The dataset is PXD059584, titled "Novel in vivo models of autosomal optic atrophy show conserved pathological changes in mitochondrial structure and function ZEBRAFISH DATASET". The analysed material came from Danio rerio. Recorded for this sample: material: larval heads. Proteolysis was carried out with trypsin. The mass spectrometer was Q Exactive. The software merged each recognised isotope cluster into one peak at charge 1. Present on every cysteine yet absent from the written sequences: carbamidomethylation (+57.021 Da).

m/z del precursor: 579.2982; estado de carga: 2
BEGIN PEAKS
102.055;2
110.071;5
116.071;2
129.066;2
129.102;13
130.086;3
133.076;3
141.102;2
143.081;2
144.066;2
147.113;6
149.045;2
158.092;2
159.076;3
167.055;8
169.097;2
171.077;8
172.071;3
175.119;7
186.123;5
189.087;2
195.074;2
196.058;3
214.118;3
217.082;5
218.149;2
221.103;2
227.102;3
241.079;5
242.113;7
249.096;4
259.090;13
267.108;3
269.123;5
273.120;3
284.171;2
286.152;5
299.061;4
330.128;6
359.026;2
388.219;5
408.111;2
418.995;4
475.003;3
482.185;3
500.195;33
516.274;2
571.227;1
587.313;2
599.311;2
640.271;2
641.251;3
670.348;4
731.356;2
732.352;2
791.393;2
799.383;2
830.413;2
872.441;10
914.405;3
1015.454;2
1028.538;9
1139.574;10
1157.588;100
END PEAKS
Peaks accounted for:
175.119	y(1)
872.441	y(8)
1028.538	y(9)
286.152	b(2)
158.092	y(1)-NH3
269.123	b(2)-NH3
102.055	a(1)
1157.588	prec
Peptide matches:
1. ERPAEEVTAR, 90%
Modified residues: none | Molecular formula: C47H80N16O18 | Observed mass: 1156.582 Da | Order taken from the database: P3-A9